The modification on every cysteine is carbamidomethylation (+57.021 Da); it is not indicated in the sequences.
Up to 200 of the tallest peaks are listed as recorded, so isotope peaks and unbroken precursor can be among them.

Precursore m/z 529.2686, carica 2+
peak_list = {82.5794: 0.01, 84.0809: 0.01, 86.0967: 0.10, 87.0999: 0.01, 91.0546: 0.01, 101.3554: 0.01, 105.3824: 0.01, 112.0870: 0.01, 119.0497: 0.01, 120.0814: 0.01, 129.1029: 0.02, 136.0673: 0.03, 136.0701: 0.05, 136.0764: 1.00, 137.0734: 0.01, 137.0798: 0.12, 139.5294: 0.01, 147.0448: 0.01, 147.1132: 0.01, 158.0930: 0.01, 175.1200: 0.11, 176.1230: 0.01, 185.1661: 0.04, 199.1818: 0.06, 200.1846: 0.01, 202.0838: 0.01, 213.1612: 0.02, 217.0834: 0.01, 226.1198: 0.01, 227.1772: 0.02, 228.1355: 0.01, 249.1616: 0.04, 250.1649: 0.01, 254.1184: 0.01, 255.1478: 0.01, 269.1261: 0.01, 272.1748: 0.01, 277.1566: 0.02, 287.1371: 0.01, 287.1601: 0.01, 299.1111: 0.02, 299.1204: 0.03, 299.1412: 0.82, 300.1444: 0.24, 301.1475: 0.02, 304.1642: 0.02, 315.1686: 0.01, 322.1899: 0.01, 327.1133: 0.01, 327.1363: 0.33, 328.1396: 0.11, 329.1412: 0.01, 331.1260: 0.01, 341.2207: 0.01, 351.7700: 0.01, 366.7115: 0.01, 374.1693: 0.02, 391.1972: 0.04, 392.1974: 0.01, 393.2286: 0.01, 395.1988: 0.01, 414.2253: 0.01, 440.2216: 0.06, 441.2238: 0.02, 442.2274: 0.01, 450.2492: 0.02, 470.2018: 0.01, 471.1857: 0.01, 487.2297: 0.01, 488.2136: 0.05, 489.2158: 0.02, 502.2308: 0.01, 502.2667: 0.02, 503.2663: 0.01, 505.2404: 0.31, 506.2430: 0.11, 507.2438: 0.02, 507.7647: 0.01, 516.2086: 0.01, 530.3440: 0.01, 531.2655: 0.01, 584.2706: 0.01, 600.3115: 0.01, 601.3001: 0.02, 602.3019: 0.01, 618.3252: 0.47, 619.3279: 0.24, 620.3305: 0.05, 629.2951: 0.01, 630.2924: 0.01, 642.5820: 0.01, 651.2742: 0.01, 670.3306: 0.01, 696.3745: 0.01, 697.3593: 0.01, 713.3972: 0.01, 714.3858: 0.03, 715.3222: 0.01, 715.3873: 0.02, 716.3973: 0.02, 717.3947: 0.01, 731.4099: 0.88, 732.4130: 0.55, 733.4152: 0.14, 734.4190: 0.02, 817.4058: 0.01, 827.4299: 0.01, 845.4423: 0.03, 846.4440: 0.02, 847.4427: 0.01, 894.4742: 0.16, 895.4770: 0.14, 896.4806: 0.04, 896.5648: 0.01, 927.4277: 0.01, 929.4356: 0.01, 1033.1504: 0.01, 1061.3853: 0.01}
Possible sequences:
1. YYLINSER | very strong
Mods: none | Explained intensity: 91% | Precursor neutral mass: 1056.523 Da | Residues the ladder does not order: none
Peaks accounted for: 175.1200 [y1], 304.1642 [y2], 391.1972 [y3], 505.2404 [y4], 618.3252 [y5], 731.4099 [y6], 894.4742 [y7], 327.1363 [b2], 440.2216 [b3], 158.0930 [y1-NH3], 287.1371 [y2-NH3], 374.1693 [y3-NH3], 487.2297 [y4-H2O], 488.2136 [y4-NH3], 600.3115 [y5-H2O], 601.3001 [y5-NH3], 713.3972 [y6-H2O], 714.3858 [y6-NH3], 299.1412 [a2], 199.1818 [internal LI-CO], 202.0838 [internal NS], 217.0834 [internal SE], 227.1772 [internal LI], 228.1355 [internal IN], 249.1616 [internal YL-CO], 277.1566 [internal YL], 315.1686 [internal INS], 331.1260 [internal NSE], 341.2207 [internal LIN], 86.0967 [immonium L/I], 112.0870 [immonium R-NH3], 136.0764 [immonium Y], 87.0999 [immonium L/I+i], 137.0798 [immonium Y+i], 176.1230 [y1+i], 200.1846 [internal LI-CO+i], 250.1649 [internal YL-CO+i], 300.1444 [a2+i], 301.1475 [a2+2i], 328.1396 [b2+i], 329.1412 [b2+2i], 392.1974 [y3+i], 441.2238 [b3+i], 442.2274 [b3+2i], 489.2158 [y4-NH3+i], 506.2430 [y4+i], 507.2438 [y4+2i], 602.3019 [y5-NH3+i], 619.3279 [y5+i], 620.3305 [y5+2i], 715.3873 [y6-NH3+i], 716.3973 [y6-NH3+2i], 717.3947 [y6-NH3+3i], 732.4130 [y6+i], 733.4152 [y6+2i], 734.4190 [y6+3i], 895.4770 [y7+i], 896.4806 [y7+2i]

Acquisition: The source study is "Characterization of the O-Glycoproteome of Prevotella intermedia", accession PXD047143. Sample: Prevotella intermedia ATCC 25611 = DSM 20706. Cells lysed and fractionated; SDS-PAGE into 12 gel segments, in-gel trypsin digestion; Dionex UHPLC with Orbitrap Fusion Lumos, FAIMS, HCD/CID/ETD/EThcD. Conditions of this sample: strain: ATCC 25611. Proteolysis: trypsin. Measured on Orbitrap Fusion Lumos.